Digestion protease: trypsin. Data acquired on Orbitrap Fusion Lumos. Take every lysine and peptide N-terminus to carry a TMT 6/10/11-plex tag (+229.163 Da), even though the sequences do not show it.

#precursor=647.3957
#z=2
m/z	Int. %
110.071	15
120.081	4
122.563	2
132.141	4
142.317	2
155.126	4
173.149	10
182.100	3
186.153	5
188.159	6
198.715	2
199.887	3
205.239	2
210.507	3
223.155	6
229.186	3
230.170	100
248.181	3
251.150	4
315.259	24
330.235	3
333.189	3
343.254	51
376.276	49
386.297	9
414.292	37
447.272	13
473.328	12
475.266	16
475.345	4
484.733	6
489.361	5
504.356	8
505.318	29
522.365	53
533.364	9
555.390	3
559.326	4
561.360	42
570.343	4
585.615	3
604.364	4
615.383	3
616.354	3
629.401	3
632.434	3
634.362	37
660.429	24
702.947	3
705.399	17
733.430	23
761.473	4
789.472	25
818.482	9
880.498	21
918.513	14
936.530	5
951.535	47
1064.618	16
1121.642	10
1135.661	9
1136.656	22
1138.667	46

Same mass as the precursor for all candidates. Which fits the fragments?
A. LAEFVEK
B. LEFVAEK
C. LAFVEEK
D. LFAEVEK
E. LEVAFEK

C
b and y ions with a match: 8 for A, 6 for B, 12 for C, 8 for D and 6 for E.

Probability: 99%
What each peak is:
| m/z | ion |
|---|---|
| 120.081 | imm. F |
| 230.170 | whole tag |
| 315.259 | a1 |
| 343.254 | b1 |
| 376.276 | y1 |
| 386.297 | a2 |
| 414.292 | b2 |
| 505.318 | y2 |
| 533.364 | a3 |
| 561.360 | b3 |
| 616.354 | y3-H2O |
| 632.434 | a4 |
| 634.362 | y3 |
| 660.429 | b4 |
| 733.430 | y4 |
| 761.473 | a5 |
| 789.472 | b5 |
| 880.498 | y5 |
| 918.513 | b6 |
| 951.535 | y6 |